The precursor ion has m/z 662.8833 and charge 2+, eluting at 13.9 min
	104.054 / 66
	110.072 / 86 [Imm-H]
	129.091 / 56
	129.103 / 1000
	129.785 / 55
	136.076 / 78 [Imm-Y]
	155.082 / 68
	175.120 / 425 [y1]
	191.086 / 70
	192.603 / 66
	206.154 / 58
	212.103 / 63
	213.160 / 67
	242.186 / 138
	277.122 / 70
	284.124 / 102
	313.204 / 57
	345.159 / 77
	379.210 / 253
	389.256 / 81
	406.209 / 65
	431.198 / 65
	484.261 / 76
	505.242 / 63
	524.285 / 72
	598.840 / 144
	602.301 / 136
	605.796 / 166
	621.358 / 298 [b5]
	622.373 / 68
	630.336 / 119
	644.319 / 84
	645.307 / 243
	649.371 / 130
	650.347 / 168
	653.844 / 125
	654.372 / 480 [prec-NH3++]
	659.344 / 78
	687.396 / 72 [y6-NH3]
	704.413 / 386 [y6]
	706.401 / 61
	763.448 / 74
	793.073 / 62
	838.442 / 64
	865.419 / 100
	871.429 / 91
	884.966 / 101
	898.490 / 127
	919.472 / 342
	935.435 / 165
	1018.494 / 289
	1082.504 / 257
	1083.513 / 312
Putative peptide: RIVHDYPGLVR (tentative)
Observed mass: 1323.752 Da

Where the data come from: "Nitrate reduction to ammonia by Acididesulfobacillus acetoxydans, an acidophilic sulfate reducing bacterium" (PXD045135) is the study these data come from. Derived from Acididesulfobacillus acetoxydans. Sample details: strain: DSM 29876; material: cells; medium: anoxic basal medium with glycerol and yeast extract; time: mid-exponential phase; treatment: nitrate as electron acceptor (20 mM nitrate). The peptides result from digestion with trypsin. Peptides were fragmented with HCD and the spectra were recorded on Orbitrap Exploris 480.